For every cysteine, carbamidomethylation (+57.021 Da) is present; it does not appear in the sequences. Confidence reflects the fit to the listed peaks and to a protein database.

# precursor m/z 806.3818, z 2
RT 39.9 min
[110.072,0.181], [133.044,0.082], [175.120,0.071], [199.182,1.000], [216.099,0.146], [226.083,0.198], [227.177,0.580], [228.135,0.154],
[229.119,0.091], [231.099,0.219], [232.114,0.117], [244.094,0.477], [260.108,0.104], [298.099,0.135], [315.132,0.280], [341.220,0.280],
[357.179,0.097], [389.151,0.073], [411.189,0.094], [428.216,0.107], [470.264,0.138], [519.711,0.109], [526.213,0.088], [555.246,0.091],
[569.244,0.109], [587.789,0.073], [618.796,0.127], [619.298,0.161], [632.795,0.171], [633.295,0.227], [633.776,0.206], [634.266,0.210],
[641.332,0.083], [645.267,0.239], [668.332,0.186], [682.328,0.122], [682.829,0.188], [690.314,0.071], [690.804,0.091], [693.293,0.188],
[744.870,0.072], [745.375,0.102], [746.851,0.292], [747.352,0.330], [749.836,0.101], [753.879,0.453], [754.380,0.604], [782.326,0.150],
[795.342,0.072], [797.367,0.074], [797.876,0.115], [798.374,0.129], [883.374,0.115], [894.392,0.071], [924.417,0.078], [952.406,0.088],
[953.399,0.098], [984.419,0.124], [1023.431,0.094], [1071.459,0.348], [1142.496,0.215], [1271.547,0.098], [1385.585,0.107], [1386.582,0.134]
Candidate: LLNEASTTHHCVET
ID confidence: 99%
Could also be: none
Modifications: only the fixed ones
Precursor mass error: +8.2 ppm
Intensity explained: 70%
Stretches of unproven order: H10-C11
Assigned peaks: 110.072 immonium H, 133.044 immonium C(cam), 199.182 a2, 216.099 internal NE-CO, 226.083 internal NE-H2O, 227.177 b2, 228.135 internal LN, 229.119 internal VE, 231.099 y2-H2O, 232.114 internal CV-CO, 244.094 internal NE, 260.108 internal CV, 298.099 internal HC, 315.132 internal NEA, 341.220 b3, 357.179 internal LNE, 389.151 internal CVE, 428.216 internal LNEA, 470.264 b4, 526.213 internal HCVE, 632.795 b11^2, 633.295 b11^2 M+1, 645.267 y5, 682.328 b12^2, 682.829 b12^2 M+1, 693.293 y12^2, 746.851 b13^2, 747.352 b13^2 M+1, 749.836 y13^2, 782.326 y6, 797.367 precursor-H2O^2, 797.876 precursor-H2O^2 M+1, 798.374 precursor-H2O^2 M+2, 883.374 y7, 984.419 y8, 1071.459 y9, 1142.496 y10, 1271.547 y11, 1385.585 y12, 1386.582 y12 M+1

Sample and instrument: Sample: Homo sapiens. Sample details: method: Q Exactive, LC-MS/MS. For these spectra the fragmentation method was HCD.